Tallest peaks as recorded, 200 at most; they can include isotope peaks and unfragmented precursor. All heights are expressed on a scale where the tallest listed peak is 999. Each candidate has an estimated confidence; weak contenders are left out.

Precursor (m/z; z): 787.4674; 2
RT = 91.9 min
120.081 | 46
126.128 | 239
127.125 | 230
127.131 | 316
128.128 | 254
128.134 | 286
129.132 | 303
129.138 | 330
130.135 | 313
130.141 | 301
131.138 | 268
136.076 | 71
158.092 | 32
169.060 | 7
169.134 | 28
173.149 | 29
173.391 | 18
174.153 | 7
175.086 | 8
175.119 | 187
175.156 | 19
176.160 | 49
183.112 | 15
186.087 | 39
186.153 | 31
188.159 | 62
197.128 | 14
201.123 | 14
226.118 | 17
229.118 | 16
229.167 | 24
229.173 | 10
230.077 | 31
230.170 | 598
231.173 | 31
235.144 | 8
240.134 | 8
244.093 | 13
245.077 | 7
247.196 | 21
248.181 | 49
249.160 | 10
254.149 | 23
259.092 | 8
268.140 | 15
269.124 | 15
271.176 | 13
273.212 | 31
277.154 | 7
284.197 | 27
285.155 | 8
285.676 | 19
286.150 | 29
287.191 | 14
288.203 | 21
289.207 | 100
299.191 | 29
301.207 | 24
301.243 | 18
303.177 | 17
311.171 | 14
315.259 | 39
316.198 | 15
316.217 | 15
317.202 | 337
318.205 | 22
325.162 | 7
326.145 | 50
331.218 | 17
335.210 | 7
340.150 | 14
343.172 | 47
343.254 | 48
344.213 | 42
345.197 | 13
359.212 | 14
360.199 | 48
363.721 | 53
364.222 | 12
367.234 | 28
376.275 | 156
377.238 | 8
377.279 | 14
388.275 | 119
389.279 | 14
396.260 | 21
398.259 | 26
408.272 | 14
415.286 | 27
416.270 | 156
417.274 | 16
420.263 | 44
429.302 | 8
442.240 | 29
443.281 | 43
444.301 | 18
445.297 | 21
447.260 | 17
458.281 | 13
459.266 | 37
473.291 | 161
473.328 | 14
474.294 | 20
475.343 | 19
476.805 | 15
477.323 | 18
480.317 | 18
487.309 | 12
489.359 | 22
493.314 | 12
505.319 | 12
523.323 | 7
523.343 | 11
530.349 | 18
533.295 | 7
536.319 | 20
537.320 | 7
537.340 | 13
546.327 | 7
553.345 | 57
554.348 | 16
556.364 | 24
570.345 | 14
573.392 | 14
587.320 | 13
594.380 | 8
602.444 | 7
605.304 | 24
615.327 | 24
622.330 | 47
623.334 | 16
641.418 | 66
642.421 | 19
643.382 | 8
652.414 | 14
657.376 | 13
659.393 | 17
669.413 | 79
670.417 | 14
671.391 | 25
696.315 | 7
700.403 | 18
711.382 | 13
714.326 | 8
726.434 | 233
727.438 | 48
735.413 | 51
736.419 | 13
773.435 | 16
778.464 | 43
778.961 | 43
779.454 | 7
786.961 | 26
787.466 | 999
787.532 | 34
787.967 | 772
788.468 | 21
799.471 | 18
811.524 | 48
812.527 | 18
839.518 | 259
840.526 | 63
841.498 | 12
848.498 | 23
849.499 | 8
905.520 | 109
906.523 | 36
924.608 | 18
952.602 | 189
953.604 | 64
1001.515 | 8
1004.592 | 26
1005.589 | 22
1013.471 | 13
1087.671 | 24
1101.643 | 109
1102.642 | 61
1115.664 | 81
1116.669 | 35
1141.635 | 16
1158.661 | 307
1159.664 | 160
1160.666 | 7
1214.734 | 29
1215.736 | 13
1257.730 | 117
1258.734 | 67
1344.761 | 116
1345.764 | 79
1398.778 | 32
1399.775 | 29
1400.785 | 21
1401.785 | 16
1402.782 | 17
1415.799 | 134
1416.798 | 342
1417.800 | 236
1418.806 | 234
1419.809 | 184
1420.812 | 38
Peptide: [TMT6plex]-SVGPVGLLYVGQR
Chance of being right: 99%
Other contenders: n/a
Molecular formula: C69[13C]4H121N18[15N]O19
Share of listed intensity explained: 73%
Organism: Drosophila melanogaster
Residues whose order the peaks leave open: none
Explained peaks: 126.128 reporter, 127.125 reporter, 127.131 reporter, 128.128 reporter, 128.134 reporter, 129.132 reporter, 129.138 reporter, 130.135 reporter, 130.141 reporter, 131.138 reporter, 136.076 imm. Y, 158.092 y(1)-NH3, 169.134 int. PV-CO, 175.119 y(1), 186.087 int. GQ, 197.128 int. PV, 230.170 cleaved tag, 231.173 cleaved tag isotope, 249.160 int. LY-CO, 254.149 int. VGP, 277.154 int. LY, 284.197 int. GLL, 285.155 int. VGQ, 286.150 y(2)-NH3, 289.207 a(1), 303.177 y(2), 311.171 int. GPVG, 317.202 b(1), 318.205 b(1) isotope, 343.172 y(3)-NH3, 360.199 y(3), 367.234 int. PVGL, 388.275 a(2), 389.279 a(2) isotope, 398.259 b(2)-H2O, 416.270 b(2), 417.274 b(2) isotope, 442.240 y(4)-NH3, 445.297 a(3), 447.260 int. GLLY, 459.266 y(4), 473.291 b(3), 474.294 b(3) isotope, 480.317 int. PVGLL, 570.345 b(4), 605.304 y(5)-NH3, 622.330 y(5), 623.334 y(5) isotope, 641.418 a(5), 642.421 a(5) isotope, 643.382 int. PVGLLY, 669.413 b(5), 670.417 b(5) isotope, 726.434 b(6), 727.438 b(6) isotope, 735.413 y(6), 736.419 y(6) isotope, 778.464 parent-H2O++, 778.961 parent-H2O++ isotope, 787.466 parent++, 787.967 parent++ isotope, 788.468 parent++ 2nd isotope, 811.524 a(7), 812.527 a(7) isotope, 839.518 b(7), 840.526 b(7) isotope, 848.498 y(7), 849.499 y(7) isotope, 905.520 y(8), 906.523 y(8) isotope, 924.608 a(8), 952.602 b(8), 953.604 b(8) isotope, 1004.592 y(9), 1005.589 y(9) isotope, 1087.671 a(9), 1101.643 y(10), 1102.642 y(10) isotope, 1115.664 b(9), 1116.669 b(9) isotope, 1141.635 y(11)-NH3, 1158.661 y(11), 1159.664 y(11) isotope, 1160.666 y(11) 2nd isotope, 1214.734 b(10), 1215.736 b(10) isotope, 1257.730 y(12), 1258.734 y(12) isotope

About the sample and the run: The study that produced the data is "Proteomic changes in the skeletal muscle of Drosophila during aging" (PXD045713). The sample derives from Drosophila melanogaster. Conditions of this sample: run type: fraction series; strain: w1118; material: thorax (skeletal muscle), male; mixed conditions: age 1 week and 8 weeks; fraction: 10. Protease for the digest: trypsin. Spectra were recorded on Orbitrap Fusion using HCD fragmentation.